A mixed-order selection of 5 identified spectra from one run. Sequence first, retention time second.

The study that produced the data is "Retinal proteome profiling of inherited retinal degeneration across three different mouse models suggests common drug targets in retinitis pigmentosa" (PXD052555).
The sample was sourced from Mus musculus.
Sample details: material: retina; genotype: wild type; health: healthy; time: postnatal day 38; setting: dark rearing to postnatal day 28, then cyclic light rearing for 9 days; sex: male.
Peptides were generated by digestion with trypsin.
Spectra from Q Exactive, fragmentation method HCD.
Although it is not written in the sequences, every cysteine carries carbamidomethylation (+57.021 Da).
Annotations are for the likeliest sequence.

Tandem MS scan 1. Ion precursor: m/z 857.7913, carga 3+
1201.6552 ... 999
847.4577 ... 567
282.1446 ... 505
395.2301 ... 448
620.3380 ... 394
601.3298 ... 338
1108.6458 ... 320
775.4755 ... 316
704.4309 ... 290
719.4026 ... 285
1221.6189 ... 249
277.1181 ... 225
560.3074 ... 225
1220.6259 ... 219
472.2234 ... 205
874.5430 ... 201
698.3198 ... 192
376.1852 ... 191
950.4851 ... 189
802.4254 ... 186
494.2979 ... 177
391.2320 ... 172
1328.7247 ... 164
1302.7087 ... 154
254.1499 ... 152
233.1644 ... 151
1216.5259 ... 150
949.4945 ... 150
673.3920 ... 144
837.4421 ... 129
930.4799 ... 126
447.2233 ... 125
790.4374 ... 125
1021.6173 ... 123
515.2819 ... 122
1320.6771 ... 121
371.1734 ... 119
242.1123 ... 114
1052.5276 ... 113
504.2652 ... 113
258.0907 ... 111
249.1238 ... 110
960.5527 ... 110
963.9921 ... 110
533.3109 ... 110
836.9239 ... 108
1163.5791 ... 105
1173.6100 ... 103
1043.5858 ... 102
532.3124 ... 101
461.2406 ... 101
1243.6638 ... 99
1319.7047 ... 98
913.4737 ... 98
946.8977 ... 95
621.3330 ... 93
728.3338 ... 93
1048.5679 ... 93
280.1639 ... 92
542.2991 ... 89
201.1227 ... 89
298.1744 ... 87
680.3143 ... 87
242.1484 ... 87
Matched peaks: 533.31 (y5) | 620.34 (y6) | 719.40 (y7) | 790.44 (y8) | 847.46 (y9) | 960.55 (y10) | 1201.66 (y13) | 601.33 (y13^2) | 1302.71 (y14) | 836.92 (y17^2) | 277.12 (b2) | 376.19 (b3) | 447.22 (b4) | 560.31 (b5) | 673.39 (b6) | 515.28 (y11-H2O^2) | 542.30 (b5-H2O) | 249.12 (a2) | 532.31 (a5) | 242.11 (int. PGS) | 242.15 (int. LGA) | 371.17 (int. PCL) | 472.22 (int. PCLT) | 698.32 (int. PEPCLT)
Peptide call: FEVALLPEPCLTPGSLGAVSSALSR - very strong
Elution time: 113.2 minutes

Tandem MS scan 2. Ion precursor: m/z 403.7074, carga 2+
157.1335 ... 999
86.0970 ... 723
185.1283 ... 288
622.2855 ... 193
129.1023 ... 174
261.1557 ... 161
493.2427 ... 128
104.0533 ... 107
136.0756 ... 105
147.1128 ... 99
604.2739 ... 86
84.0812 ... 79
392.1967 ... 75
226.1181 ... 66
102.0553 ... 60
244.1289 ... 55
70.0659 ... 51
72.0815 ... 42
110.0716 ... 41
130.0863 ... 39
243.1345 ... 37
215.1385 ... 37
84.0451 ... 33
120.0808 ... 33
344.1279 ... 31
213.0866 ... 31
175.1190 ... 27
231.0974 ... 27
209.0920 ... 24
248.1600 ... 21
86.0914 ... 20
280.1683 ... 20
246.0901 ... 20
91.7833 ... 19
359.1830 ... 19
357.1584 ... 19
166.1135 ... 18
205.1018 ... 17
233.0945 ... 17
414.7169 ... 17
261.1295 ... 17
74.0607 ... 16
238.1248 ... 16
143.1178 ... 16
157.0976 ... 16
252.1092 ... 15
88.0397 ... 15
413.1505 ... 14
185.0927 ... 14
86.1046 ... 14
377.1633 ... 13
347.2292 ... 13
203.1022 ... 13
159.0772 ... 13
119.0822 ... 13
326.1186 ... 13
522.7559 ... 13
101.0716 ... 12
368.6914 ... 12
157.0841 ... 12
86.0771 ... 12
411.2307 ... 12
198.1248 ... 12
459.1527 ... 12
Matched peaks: 147.11 (y1) | 261.16 (y2) | 392.20 (y3) | 493.24 (y4) | 622.29 (y5) | 185.13 (b2) | 129.10 (y1-H2O) | 130.09 (y1-NH3) | 244.13 (y2-NH3) | 604.27 (y5-H2O) | 359.18 (y6-H2O^2) | 157.13 (a2) | 203.10 (int. ET-CO) | 205.10 (int. TM-CO) | 213.09 (int. ET-H2O) | 215.14 (int. LE-CO) | 231.10 (int. ET) | 233.09 (int. TM) | 243.13 (int. LE) | 246.09 (int. MN) | 74.06 (imm T) | 84.05 (imm E-H2O) | 84.08 (imm K-NH3) | 86.10 (imm L/I) | 102.06 (imm E) | 104.05 (imm M)
Peptide call: ALETMNK - very strong
Elution time: 18.6 minutes

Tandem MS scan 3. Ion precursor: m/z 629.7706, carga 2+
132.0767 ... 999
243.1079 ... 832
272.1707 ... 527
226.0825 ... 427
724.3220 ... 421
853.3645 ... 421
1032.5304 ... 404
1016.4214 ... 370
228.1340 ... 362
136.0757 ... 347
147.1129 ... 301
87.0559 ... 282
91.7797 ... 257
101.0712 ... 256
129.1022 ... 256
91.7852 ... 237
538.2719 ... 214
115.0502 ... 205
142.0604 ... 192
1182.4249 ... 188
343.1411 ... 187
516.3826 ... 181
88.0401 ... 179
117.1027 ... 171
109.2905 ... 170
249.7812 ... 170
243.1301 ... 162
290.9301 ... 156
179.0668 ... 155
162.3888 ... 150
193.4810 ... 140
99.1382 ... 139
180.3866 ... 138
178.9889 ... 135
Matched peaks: 147.11 (y1) | 724.32 (y6) | 853.36 (y7) | 1016.42 (y8) | 243.11 (b2) | 129.10 (y1-H2O) | 226.08 (b2-NH3) | 87.06 (a1) | 101.07 (imm Q) | 136.08 (imm Y)
Peptide call: NQYEGENNYK - very strong
Elution time: 21.7 minutes

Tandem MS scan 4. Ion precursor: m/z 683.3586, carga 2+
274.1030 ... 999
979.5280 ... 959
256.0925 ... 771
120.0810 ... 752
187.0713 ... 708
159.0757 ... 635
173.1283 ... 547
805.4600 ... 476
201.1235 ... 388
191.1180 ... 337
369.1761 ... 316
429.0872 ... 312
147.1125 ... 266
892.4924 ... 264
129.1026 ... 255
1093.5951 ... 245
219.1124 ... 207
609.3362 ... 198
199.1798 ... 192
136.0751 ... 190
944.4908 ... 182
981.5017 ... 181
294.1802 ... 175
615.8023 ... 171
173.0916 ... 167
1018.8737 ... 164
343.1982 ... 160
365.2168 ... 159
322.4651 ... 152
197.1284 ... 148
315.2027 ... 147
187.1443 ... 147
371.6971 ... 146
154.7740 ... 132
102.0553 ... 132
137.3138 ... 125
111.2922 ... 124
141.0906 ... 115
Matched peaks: 147.11 (y1) | 294.18 (y2) | 365.22 (y3) | 609.34 (y5) | 805.46 (y7) | 892.49 (y8) | 979.53 (y9) | 187.07 (b2) | 274.10 (b3) | 129.10 (y1-H2O) | 256.09 (b3-H2O) | 369.18 (b4-H2O) | 159.08 (a2) | 173.13 (int. SL-CO) | 191.12 (int. AF-CO) | 197.13 (int. PV) | 201.12 (int. SL) | 219.11 (int. AF) | 120.08 (imm F)
Peptide call: DASLSSPVMLAFK - very strong
Elution time: 107.2 minutes

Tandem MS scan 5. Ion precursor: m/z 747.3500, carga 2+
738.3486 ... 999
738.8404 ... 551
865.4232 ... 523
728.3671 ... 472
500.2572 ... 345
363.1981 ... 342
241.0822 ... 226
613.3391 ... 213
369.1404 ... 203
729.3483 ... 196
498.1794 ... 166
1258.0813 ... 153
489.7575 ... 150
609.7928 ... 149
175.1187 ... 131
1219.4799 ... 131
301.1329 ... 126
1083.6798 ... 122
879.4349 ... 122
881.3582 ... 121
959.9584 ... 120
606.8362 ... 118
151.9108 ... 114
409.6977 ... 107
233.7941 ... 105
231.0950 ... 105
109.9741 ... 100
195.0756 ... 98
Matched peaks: 175.12 (y1) | 363.20 (y3) | 500.26 (y4) | 613.34 (y5) | 728.37 (y6) | 865.42 (y7) | 489.76 (y8^2) | 881.36 (b7) | 609.79 (y10-NH3^2) | 241.08 (b2-H2O) | 369.14 (b3-H2O) | 498.18 (b4-H2O) | 231.10 (a2) | 738.35 (p-H2O^2) | 738.84 (p-NH3^2)
Peptide call: EEQELHDIHSTR - very strong
Elution time: 22.4 minutes